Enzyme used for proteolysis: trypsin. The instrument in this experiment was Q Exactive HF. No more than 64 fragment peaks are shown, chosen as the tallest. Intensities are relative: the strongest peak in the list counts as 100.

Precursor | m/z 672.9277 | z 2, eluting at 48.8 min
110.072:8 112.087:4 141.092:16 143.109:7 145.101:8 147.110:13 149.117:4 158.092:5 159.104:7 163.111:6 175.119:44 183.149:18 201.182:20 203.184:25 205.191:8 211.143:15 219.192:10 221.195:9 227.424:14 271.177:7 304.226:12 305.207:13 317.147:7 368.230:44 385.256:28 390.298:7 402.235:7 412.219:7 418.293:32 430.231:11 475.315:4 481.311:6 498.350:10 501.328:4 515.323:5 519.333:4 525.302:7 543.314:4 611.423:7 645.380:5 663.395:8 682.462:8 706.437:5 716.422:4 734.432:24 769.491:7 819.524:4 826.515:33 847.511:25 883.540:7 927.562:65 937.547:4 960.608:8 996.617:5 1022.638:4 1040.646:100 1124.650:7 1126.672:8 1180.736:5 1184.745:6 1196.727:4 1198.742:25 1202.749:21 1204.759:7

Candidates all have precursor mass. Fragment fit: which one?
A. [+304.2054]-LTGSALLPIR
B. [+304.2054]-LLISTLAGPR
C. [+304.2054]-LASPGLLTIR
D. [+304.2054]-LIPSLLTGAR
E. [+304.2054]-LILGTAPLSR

Choose A, [+304.2054]-LTGSALLPIR. b and y ions matched: 12 for A, 3 for B, 5 for C, 3 for D and 4 for E.

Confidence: 99%
Fragment ions:
| m/z | ion |
|---|---|
| 112.087 | imm R-17 |
| 158.092 | y1-17 |
| 175.119 | y1 |
| 183.149 | internal LP-28 |
| 211.143 | internal LP |
| 271.177 | y2-17 |
| 317.147 | internal TGSA |
| 368.230 | y3-17 |
| 385.256 | y3 |
| 390.298 | a1 |
| 418.293 | b1 |
| 481.311 | y4-17 |
| 501.328 | b2-18 |
| 611.423 | y5 |
| 645.380 | b4-18 |
| 663.395 | b4 |
| 682.462 | y6 |
| 706.437 | a5 |
| 716.422 | b5-18 |
| 734.432 | b5 |
| 769.491 | y7 |
| 819.524 | a6 |
| 826.515 | y8 |
| 847.511 | b6 |
| 927.562 | y9 |
| 960.608 | b7 |